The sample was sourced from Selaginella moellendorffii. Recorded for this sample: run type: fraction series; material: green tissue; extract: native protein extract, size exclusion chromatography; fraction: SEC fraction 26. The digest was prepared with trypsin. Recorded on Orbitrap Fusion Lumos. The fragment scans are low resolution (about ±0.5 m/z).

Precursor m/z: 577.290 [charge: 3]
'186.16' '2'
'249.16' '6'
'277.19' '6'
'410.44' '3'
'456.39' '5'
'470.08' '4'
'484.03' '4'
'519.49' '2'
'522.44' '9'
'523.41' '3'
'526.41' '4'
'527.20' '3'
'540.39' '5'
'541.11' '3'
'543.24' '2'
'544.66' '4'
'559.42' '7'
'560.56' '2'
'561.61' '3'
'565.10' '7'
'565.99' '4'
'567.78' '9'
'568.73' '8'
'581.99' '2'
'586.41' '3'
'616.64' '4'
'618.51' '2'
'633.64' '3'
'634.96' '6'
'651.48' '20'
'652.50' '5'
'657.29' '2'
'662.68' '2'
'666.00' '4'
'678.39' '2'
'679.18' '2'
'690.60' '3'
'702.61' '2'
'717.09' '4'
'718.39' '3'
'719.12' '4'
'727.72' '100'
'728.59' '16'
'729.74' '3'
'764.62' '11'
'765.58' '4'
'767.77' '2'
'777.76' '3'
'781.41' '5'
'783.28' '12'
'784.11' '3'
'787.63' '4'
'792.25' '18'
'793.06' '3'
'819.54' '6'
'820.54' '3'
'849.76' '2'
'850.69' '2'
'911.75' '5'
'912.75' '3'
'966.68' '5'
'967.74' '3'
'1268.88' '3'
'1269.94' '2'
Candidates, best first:
- FEGKPMEFLEFLDK (0.99)
Mods: none | Elemental formula: C82H120N16O23S | Share of listed intensity explained: 60% | Protein: Small rubber particle protein (SELMODRAFT_450884, D8TCJ9) | Precursor neutral mass: 1728.848 Da
Assigned peaks: [(277.19, "b2"), (410.44, "b7²⁺"), (456.39, "y7²⁺"), (484.03, "b8²⁺"), (522.44, "y4"), (523.41, "y4+i"), (540.39, "b9²⁺"), (559.42, "b5"), (560.56, "b5+i"), (586.41, "y9²⁺"), (634.96, "y10²⁺"), (651.48, "y5"), (652.50, "y5+i"), (727.72, "y12²⁺"), (764.62, "y6"), (765.58, "y6+i"), (792.25, "y13²⁺"), (819.54, "b7"), (820.54, "b7+i"), (911.75, "y7"), (912.75, "y7+i"), (966.68, "b8"), (967.74, "b8+i"), (1268.88, "y10"), (1269.94, "y10+i")]